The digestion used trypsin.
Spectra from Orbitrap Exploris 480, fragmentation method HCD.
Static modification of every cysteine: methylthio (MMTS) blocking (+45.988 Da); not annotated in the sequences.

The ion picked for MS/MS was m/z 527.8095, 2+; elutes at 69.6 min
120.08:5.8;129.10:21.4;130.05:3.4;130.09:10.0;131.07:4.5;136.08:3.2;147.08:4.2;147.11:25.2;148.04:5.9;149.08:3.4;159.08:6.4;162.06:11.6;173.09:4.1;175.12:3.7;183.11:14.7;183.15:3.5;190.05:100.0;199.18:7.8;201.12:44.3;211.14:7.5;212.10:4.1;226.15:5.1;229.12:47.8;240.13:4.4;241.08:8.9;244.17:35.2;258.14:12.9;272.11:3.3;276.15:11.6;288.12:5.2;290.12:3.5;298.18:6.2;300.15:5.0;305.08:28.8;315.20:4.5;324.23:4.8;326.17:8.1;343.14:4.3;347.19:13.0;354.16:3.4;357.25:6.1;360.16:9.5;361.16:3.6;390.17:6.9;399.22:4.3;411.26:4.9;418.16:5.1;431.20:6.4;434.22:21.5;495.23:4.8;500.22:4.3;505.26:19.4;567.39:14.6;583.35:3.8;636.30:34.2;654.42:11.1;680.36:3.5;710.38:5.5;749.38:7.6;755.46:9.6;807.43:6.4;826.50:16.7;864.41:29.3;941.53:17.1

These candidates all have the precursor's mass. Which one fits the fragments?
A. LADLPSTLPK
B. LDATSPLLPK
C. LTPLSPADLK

The answer is LDATSPLLPK, option B. Matched b and y ions stand at 6 for A, 10 for B and 2 for C.

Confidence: almost certain
Assignments: 147.11: y1, 244.17: y2, 357.25: y3, 567.39: y5, 654.42: y6, 755.46: y7, 826.50: y8, 941.53: y9, 229.12: b2, 300.15: b3, 129.10: y1-H2O, 130.09: y1-NH3, 226.15: y2-H2O, 680.36: b7-H2O, 201.12: a2, 288.12: int. DAT, 298.18: int. SPL, 324.23: int. PLL, 399.22: int. TSPL, 411.26: int. SPLL